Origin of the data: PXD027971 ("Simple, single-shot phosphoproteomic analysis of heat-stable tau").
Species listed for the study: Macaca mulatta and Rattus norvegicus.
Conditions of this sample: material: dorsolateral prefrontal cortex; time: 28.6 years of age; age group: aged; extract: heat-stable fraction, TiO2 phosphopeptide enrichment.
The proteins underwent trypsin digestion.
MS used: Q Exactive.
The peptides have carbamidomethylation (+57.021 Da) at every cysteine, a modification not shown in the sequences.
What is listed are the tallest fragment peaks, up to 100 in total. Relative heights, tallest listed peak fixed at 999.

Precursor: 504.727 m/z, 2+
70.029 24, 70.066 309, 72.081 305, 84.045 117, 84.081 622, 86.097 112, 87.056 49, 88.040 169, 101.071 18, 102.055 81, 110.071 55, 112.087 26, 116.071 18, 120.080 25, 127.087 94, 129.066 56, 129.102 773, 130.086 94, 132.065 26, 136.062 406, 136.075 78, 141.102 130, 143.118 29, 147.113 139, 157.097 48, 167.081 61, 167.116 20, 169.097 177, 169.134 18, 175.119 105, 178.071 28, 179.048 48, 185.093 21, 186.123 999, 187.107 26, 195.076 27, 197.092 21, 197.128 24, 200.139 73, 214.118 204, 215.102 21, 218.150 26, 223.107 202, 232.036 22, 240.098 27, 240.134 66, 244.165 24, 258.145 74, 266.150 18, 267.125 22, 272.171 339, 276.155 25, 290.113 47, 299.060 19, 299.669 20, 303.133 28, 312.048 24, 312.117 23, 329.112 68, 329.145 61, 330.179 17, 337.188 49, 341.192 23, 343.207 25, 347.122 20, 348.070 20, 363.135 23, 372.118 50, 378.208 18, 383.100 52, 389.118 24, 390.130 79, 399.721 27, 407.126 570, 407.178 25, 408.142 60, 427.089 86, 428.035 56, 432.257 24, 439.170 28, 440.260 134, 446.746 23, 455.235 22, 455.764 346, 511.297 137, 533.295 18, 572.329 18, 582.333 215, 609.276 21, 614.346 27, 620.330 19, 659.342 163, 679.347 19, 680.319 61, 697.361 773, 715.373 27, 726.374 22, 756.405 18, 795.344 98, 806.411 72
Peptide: NVDAAVS(+79.97)PR, 0.99
Formula: C38H66N13O17P | Monoisotopic mass: 1007.4437 Da | Explained intensity: 40% | Backbone bonds with an ion: 6 of 8 | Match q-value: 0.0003 | Measured neutral mass: 1007.439 Da | Order taken from the database: N1-V2, A5-V6
Marked peaks:
- 186.123: a2
- 697.361: y7-H3PO4
- 272.171: y2
- 70.066: imm(P)
- 72.081: imm(V)
- 582.333: y6-H3PO4
- 214.118: b2
- 88.040: imm(D)
- 511.297: y5-H3PO4
- 440.260: y4-H3PO4
- 175.119: y1
- 795.344: y7
- 680.319: y6
- 329.145: b3
- 87.056: a1
- 439.170: y3
- 112.087: imm(R-NH3)
- 341.192: y3-H3PO4
- 312.117: b3-NH3
- 609.276: y5
- 197.092: b2-NH3